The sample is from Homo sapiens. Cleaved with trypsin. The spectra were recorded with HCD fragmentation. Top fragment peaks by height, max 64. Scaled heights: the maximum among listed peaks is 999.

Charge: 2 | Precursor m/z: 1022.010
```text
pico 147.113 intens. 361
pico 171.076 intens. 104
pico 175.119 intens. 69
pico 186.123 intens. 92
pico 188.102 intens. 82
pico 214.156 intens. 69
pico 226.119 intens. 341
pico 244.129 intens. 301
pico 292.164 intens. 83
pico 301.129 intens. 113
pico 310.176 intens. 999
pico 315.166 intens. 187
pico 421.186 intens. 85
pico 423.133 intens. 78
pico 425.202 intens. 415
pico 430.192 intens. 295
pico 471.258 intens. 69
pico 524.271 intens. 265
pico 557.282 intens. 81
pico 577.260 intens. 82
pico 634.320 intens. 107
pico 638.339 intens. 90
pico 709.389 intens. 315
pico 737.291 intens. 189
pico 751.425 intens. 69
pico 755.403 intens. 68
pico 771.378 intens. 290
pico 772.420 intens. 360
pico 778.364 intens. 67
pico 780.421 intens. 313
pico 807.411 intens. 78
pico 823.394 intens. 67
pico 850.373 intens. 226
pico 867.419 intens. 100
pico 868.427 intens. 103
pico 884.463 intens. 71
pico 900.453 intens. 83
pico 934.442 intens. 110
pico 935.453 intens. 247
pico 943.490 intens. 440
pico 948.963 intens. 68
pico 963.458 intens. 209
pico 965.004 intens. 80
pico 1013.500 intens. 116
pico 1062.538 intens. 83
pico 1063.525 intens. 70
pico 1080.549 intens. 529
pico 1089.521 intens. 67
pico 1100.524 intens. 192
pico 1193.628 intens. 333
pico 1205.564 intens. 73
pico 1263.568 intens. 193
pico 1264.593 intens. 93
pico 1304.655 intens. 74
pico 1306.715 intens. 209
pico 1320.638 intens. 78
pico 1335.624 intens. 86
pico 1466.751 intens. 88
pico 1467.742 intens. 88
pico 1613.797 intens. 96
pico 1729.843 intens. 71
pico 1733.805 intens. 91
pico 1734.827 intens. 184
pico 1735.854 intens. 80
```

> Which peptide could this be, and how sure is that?
DKADFC(cam)IIHYAGKVDYK, fairly high

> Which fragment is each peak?
m/z 147.11: y1
m/z 186.12: int GK
m/z 226.12: b2-H2O
m/z 244.13: b2
m/z 292.16: y2-H2O
m/z 301.13: int HY
m/z 310.18: y2
m/z 315.17: b3
m/z 423.13: int DFC(cam)
m/z 425.20: y3
m/z 430.19: b4
m/z 524.27: y4
m/z 577.26: b5
m/z 709.39: y6
m/z 737.29: b6
m/z 780.42: y7
m/z 807.41: y13++
m/z 850.37: b7
m/z 867.42: b15++
m/z 900.45: y15++
m/z 943.49: y8
m/z 963.46: b8
m/z 1013.50: parent-NH3++
m/z 1062.54: y9-H2O
m/z 1063.53: y9-NH3
m/z 1080.55: y9
m/z 1100.52: b9
m/z 1193.63: y10
m/z 1263.57: b10
m/z 1306.72: y11
m/z 1466.75: y12
m/z 1613.80: y13